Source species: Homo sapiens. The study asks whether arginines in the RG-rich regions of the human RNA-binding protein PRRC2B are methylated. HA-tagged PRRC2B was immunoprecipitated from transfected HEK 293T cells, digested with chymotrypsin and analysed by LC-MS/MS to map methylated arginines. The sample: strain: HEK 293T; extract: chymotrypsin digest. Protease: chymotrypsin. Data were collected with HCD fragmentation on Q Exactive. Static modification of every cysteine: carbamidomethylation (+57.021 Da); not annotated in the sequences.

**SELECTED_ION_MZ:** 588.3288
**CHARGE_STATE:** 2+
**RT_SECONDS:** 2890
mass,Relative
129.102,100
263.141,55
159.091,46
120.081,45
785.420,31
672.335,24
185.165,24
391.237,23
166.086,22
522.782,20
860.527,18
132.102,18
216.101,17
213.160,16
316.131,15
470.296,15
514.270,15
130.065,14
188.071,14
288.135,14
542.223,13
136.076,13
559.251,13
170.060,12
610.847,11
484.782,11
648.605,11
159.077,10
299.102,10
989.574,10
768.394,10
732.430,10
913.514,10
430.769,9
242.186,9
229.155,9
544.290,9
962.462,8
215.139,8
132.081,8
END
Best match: WEKDIIKML (confidence 99%)
Mods: none
Calculated monoisotopic mass: 1174.6420 Da
Mass error: +0.9 ppm
Backbone bonds with an ion: 8 of 8
Order not fixed by the main ion series: none
Labelled peaks: 132.102 -> y1, 159.091 -> immonium W, 242.186 -> int. IK, 263.141 -> y2, 288.135 -> a2, 316.131 -> b2, 391.237 -> y3, 430.769 -> y7^2+, 470.296 -> int. KDII, 514.270 -> b8-NH3^2+, 522.782 -> b8^2+, 542.223 -> b4-NH3, 559.251 -> b4, 672.335 -> b5, 732.430 -> y6, 768.394 -> b6-NH3, 785.420 -> b6, 860.527 -> y7, 913.514 -> b7, 989.574 -> y8